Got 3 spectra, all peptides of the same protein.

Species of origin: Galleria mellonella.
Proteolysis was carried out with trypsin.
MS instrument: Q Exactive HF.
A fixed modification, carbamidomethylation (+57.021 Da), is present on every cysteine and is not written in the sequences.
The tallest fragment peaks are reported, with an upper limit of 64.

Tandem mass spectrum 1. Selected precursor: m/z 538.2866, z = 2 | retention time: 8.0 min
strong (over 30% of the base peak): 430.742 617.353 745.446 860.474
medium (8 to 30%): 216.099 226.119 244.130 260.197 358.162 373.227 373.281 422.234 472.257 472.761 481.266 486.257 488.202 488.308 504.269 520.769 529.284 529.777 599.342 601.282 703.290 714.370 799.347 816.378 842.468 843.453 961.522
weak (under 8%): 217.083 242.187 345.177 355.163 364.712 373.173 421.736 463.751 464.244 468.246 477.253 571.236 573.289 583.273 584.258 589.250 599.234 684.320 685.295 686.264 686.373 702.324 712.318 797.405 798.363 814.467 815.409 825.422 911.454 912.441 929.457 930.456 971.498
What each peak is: y2+ 260.197, y3+ 373.281, y4+ 488.308, y5+ 617.353, y6+ 745.446, y6++ 373.227, y7+ 860.474, y7++ 430.742, y8+ 961.522, y8++ 481.266, b2+ 216.099, b6+ 703.290, b7+ 816.378, b8+ 929.457, y2-H2O+ 242.187, y5-H2O+ 599.342, y6-NH3++ 364.712, y7-H2O+ 842.468, y7-NH3+ 843.453, y7-H2O++ 421.736, y8-H2O++ 472.257, b5-NH3+ 571.236, b6-NH3+ 686.264, b7-H2O+ 798.363, b7-NH3+ 799.347, b8-H2O+ 911.454, b8-NH3+ 912.441, prec-H2O++ 529.284, prec-NH3++ 529.777, internal-TN[Deamidated] 217.083, internal-N[Deamidated]K 244.130, internal-TN[Deamidated]K 345.177, internal-N[Deamidated]KE-H2O 355.163, internal-EDL 358.162, internal-N[Deamidated]KE 373.173, internal-KEDL 486.257, internal-N[Deamidated]KED 488.202, y8-H2O++ isotope 472.761, b8+ isotope 930.456
Best match: NTN[Deamidated]KEDLLK
Match confidence: 0.99

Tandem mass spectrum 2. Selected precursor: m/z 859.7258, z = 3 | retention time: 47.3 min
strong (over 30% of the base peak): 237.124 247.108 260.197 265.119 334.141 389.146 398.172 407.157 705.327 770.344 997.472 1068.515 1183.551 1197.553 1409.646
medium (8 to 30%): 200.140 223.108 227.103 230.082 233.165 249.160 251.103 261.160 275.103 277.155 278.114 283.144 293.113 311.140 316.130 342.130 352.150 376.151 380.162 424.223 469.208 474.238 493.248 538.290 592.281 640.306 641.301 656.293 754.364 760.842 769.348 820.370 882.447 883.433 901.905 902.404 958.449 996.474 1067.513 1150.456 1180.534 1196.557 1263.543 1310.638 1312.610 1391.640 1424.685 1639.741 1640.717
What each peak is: y2+ 260.197, y4+ 538.290, y6+ 754.364, y7+ 882.447, y9+ 1068.515, y10+ 1183.551, y10++ 592.281, y11+ 1312.610, y12+ 1409.646, y12++ 705.327, y14+ 1639.741, y14++ 820.370, y15++ 901.905, y16++ 958.449, b2+ 265.119, b3+ 352.150, y12-H2O+ 1391.640, y13-H2O++ 760.842, b2-H2O+ 247.108, b3-H2O+ 334.141, a2+ 237.124, internal-SY-CO 223.108, internal-EP 227.103, internal-FL-CO 233.165, internal-LY-CO 249.160, internal-SY 251.103, internal-FL 261.160, internal-EY-H2O 275.103, internal-LY 277.155, internal-YF-CO 283.144, internal-EY 293.113, internal-YF 311.140, internal-PEN[Deamidated] 342.130, internal-SYF-H2O 380.162, internal-SYF 398.172, internal-YFL 424.223, internal-PEN[Deamidated]GEK 656.293, y15++ isotope 902.404
Best match: YTSYFLYTEPEN[Deamidated]GEKSEYDLK
Match confidence: 0.99

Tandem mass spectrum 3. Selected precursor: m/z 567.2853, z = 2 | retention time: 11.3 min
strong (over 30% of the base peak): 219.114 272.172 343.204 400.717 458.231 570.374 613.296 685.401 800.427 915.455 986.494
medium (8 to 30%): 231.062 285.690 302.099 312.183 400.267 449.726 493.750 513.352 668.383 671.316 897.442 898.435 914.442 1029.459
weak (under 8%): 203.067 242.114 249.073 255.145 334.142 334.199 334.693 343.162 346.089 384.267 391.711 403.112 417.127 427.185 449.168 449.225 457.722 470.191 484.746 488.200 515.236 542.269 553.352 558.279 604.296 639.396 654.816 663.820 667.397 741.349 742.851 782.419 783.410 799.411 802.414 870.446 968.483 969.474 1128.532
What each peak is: y2+ 272.172, y3+ 400.267, y4+ 513.352, y5+ 570.374, y5++ 285.690, y6+ 685.401, y6++ 343.204, y7+ 800.427, y7++ 400.717, y8+ 915.455, y8++ 458.231, y9+ 986.494, y9++ 493.750, b2+ 219.114, b3+ 334.142, b4+ 449.168, y2-NH3+ 255.145, y5-NH3+ 553.352, y6-NH3++ 334.693, y7-H2O+ 782.419, y7-H2O++ 391.711, y8-H2O+ 897.442, y8-NH3+ 898.435, y8-H2O++ 449.225, y9-H2O+ 968.483, y9-NH3+ 969.474, y9-H2O++ 484.746, prec-H2O++ 558.279, internal-N[Deamidated]D-CO 203.067, internal-N[Deamidated]D 231.062, internal-AN[Deamidated]D 302.099, internal-N[Deamidated]DN[Deamidated] 346.089, internal-N[Deamidated]DN[Deamidated]G 403.112, internal-AN[Deamidated]DN[Deamidated] 417.127
Best match: FAN[Deamidated]DN[Deamidated]GIKPR
Match confidence: 0.99

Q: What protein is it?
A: Apolipophorin isoform X1 (LOC113521068, A0A6J1X726).